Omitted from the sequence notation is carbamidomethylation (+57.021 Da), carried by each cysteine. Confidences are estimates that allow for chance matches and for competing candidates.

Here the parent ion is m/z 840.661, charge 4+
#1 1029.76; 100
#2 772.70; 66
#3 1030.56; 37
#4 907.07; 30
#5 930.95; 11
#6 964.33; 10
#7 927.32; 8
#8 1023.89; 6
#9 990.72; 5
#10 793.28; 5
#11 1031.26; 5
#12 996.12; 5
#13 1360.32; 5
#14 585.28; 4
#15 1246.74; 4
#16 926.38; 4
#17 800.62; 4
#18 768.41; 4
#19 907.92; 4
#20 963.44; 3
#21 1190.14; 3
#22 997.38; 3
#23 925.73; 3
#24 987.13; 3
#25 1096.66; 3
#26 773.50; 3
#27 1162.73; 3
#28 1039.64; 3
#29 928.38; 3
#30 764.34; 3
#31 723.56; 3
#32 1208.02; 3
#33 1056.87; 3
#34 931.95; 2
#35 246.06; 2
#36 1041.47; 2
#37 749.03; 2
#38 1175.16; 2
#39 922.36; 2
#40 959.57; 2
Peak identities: 990.72 y17++, 1096.66 y19++, 1246.74 y22++, 907.07 y24+++, 930.95 y25+++, 964.33 y26+++, 997.38 y27+++, 959.57 y8-H2O, 246.06 a2, 1029.76 y28+++ or b28+++
Peptide call: CLPVTAPEN(deam)GKIVSSAMEPDREYHFGQAVR (tentative, 45%)

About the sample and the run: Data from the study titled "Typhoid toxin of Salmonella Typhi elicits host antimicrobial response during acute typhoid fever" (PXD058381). Sample organism: Homo sapiens. Plasma proteomics of human participants challenged with wild-type toxigenic or toxin-negative Salmonella Typhi, compared with uninfected baseline samples. The study asks which host proteins are released in response to typhoid toxin during bacteraemia. The sample: material: blood plasma, immunodepleted of 14 abundant proteins. The proteins were cleaved with trypsin. Spectra were acquired by CID fragmentation; the instrument was LTQ Orbitrap Elite. Expect fragment mass errors of up to 0.5 m/z.